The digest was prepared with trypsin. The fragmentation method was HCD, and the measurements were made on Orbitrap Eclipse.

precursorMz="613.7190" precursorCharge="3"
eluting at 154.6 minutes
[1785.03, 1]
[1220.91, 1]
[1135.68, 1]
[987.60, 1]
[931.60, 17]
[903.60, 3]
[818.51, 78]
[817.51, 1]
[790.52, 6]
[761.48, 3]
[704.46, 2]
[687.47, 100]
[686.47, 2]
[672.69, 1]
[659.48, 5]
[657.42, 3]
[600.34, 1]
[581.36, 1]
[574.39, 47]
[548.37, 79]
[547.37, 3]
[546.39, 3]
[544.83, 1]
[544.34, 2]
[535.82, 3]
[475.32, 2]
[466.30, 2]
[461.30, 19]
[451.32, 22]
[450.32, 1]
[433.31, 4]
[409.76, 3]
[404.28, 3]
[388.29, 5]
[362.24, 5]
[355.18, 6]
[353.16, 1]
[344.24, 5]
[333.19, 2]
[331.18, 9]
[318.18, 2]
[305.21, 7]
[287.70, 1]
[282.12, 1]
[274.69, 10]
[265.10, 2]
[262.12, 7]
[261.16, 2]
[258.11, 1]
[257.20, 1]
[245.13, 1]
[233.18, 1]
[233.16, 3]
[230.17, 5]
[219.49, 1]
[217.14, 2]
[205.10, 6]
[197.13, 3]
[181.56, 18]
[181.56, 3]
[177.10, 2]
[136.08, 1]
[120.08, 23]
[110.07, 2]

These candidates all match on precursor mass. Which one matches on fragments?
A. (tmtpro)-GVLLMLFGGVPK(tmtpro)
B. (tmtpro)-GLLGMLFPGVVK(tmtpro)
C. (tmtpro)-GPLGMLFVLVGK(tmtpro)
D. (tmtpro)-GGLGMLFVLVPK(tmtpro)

The answer is A, (tmtpro)-GVLLMLFGGVPK(tmtpro). b and y ion matches: 12 for A, 3 for B, 2 for C and 4 for D.

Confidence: 99%
What each peak is: [(687.47, "b4"), (548.37, "y2"), (818.51, "b5"), (574.39, "b3"), (120.08, "imm(F)"), (451.32, "y1"), (461.30, "b2"), (931.60, "b6"), (274.69, "y2^2"), (262.12, "int. FGG"), (305.21, "tag ion"), (205.10, "int. FG"), (790.52, "a5"), (659.48, "a4"), (362.24, "b1"), (433.31, "a2"), (761.48, "y5"), (197.13, "int. VP"), (903.60, "a6"), (546.39, "a3"), (233.16, "int. LF-28"), (704.46, "y4"), (177.10, "int. FG-28"), (318.18, "int. LFG"), (261.16, "int. LF"), (217.14, "int. LM-28"), (245.13, "int. LM"), (1135.68, "b8")]